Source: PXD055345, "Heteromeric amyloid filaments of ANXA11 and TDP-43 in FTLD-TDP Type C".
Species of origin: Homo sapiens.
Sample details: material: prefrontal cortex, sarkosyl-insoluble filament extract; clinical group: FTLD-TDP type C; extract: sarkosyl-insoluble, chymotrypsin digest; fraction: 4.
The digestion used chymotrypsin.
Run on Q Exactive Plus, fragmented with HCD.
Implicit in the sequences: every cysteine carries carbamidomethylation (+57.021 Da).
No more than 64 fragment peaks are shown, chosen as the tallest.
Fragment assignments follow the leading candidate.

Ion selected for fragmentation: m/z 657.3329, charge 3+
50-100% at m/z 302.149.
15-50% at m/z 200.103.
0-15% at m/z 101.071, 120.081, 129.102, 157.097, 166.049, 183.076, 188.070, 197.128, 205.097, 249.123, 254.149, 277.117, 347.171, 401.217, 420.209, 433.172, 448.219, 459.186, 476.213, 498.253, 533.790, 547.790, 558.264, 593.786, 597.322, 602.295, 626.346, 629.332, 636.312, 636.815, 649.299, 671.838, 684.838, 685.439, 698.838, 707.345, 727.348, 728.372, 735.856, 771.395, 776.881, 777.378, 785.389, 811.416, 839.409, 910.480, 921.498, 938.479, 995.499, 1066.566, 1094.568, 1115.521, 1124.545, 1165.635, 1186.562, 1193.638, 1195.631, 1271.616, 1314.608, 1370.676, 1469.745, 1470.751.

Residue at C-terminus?
W = tryptophan.

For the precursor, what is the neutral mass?
Computed: 1968.977 Da. Method: (m/z − 1.00728) × 3.

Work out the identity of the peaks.
mz,ion
101.071,Imm-Q
120.081,Imm-F
129.102,internal VG-CO
157.097,internal VG
183.076,b2-NH3
197.128,internal VP
200.103,b2
205.097,y1
249.123,internal FE-CO
277.117,internal FE
302.149,y2
347.171,b3
401.217,y3
448.219,a4
459.186,b4-NH3
476.213,b4
593.786,b10^2
649.299,b11-NH3^2
698.838,b12-NH3^2
707.345,b12^2
727.348,b13-NH3^2
735.856,b13^2
776.881,b14-NH3^2
777.378,b14-NH3^2 13C
785.389,b14^2
1186.562,b10
1314.608,b11

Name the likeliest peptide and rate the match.
AQFEPSQRQNQVGVVPW (prob. 0.99)

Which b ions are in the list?
b2, b3, b4, b10, b11, b12, b13 and b14.